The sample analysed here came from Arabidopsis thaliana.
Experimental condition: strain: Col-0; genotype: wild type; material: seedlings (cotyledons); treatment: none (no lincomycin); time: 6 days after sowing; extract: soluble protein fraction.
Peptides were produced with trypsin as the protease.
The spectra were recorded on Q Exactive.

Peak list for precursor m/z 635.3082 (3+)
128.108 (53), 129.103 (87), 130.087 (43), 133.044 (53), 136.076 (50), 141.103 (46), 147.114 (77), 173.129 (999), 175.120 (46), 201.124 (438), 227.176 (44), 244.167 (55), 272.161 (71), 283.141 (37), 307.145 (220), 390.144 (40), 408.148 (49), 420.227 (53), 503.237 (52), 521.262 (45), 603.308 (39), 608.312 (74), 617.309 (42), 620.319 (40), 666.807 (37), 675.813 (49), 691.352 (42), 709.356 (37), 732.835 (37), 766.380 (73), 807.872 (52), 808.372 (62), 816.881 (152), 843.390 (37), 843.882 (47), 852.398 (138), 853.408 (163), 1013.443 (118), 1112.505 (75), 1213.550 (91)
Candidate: SIAPANHTVC(cam)SGTSTLC(cam)K, 0.99
Formula: C77H130N24O28S2 | Monoisotopic mass: 1902.8928 Da | Mass error: +5.2 ppm | Observed mass: 1902.903 Da
Explained peaks: 129.103: y1-H2O, 130.087: y1-NH3, 133.044: Imm-C(cam), 147.114: y1, 173.129: a2, 201.124: b2, 244.167: a3, 272.161: b3, 283.141: internal-PAN, 307.145: y2, 420.227: y3, 608.312: y5, 620.319: internal-PANHTV, 666.807: y12-H2O^2, 675.813: y12^2, 691.352: b7, 709.356: y6, 732.835: y13^2, 766.380: y7, 807.872: y15-H2O^2, 808.372: y15-NH3^2, 816.881: y15^2, 843.390: y16-H2O^2, 843.882: y16-NH3^2, 852.398: y16^2, 853.408: y8, 1013.443: y9, 1112.505: y10, 1213.550: y11